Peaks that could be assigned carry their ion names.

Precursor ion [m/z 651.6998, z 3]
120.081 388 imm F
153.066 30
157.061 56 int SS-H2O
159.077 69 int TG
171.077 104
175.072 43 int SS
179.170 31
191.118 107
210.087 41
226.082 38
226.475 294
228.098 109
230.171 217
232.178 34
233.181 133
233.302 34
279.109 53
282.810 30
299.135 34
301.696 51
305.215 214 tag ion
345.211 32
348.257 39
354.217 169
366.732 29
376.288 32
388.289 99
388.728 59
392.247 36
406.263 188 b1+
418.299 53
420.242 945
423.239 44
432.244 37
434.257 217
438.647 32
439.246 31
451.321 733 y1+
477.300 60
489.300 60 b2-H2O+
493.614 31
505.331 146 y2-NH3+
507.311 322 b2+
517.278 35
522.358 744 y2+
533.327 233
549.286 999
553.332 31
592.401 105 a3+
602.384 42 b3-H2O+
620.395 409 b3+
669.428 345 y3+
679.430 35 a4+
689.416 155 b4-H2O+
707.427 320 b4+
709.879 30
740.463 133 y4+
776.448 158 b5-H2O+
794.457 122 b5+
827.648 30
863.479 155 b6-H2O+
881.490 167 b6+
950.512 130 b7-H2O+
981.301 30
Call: [TMTpro]-TTLSSSSTGSAFAK[TMTpro], probability 0.99
Precursor mass error: +3.3 ppm | Cleavages seen: 10 of 13 | Organism: Rattus norvegicus

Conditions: The sample comes from Rattus norvegicus. Experimental condition: material: whole brain. Protein cleavage by trypsin. Instrument: Orbitrap Fusion, HCD.